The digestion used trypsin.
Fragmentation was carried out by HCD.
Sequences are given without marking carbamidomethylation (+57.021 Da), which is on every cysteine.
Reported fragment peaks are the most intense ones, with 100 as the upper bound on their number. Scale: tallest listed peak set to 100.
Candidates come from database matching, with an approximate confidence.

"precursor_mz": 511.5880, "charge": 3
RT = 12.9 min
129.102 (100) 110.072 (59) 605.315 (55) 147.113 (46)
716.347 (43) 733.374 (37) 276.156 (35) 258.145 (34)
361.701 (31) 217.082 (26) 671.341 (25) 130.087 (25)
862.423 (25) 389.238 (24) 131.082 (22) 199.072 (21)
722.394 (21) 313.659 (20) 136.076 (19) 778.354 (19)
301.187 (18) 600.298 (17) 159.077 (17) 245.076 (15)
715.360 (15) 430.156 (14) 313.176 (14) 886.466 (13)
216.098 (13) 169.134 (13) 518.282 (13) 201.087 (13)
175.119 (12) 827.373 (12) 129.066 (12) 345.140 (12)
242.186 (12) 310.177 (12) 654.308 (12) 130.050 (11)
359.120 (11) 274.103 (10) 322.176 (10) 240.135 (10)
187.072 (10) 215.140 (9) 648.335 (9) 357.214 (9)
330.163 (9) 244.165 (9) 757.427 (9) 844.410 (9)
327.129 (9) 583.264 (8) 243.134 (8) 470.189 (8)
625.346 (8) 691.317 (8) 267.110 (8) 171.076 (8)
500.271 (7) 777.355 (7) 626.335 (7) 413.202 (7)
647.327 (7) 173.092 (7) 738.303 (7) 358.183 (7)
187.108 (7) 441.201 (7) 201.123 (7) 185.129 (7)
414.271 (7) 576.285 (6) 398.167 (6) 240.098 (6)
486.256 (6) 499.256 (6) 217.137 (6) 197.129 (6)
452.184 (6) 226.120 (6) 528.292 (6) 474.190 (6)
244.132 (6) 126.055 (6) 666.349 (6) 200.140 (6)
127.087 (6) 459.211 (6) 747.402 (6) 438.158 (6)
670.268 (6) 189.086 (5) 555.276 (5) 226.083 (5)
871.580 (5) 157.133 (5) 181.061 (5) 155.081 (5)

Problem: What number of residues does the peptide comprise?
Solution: It contains 13 residues.

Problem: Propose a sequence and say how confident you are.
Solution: LKDENAEQSEIEK (0.99)

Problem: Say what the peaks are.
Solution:
129.102	y1-H2O
130.087	y1-NH3
147.113	y1
242.186	b2
258.145	y2-H2O
276.156	y2
327.129	EQS-H2O internal
330.163	SEI internal
345.140	EQS internal
357.214	b3
358.183	y6-H2O++
359.120	DEN internal
389.238	y3
430.156	DENA internal
459.211	SEIE internal
486.256	b4
500.271	y4-H2O
518.282	y4
600.298	b5
605.315	y5
654.308	b6-NH3
671.341	b6
715.360	y6-H2O
716.347	y6-NH3
733.374	y6
844.410	y7-H2O
862.423	y7